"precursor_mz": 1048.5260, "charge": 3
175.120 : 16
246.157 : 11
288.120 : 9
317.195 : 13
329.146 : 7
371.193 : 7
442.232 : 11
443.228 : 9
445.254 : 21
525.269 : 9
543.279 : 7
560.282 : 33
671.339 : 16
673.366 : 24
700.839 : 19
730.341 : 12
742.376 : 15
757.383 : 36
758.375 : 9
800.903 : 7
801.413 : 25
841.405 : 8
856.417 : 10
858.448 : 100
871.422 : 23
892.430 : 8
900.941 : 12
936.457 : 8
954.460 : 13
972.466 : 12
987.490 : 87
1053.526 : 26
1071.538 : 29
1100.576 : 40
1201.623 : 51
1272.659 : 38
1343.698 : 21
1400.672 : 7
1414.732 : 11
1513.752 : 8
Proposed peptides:
1. IGEAATQAETVSQNLSEAAATLEGQIDQAAR, probability 99%
Modified residues: none
Elemental formula: C129H215N39O52
Theoretical neutral mass: 3142.5378 Da
Intensity explained: 81%
Bond coverage: 23 of 30
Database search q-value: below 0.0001
Species: Nitratidesulfovibrio vulgaris
Neutral mass: 3142.556 Da
Stretches of unproven order: I1-A4, S12-N14, S16-E17, G24-Q25
Annotation:
y1 175.120
y2 246.157
y3 317.195
y4 445.254
y5 560.282
y6 673.366
y8 858.448
y9 987.490
y10 1100.576
y11 1201.623
y12 1272.659
y13 1343.698
y14 1414.732
b4 371.193
b5 442.232
b6 543.279
b7 671.339
b8 742.376
b9 871.422
b10 972.466
b11 1071.538
b14 1400.672
b15 1513.752
b6-H2O 525.269
b10-H2O 954.460
b11-H2O 1053.526
int. SEA 288.120
int. QAE 329.146
int. SQNL 443.228

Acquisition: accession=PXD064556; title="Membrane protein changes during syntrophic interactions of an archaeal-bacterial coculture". The study covers Nitratidesulfovibrio vulgaris str. Hildenborough and Methanococcus maripaludis S2. Cleavage enzyme: trypsin. Instrument and fragmentation method: Orbitrap Exploris 480, HCD.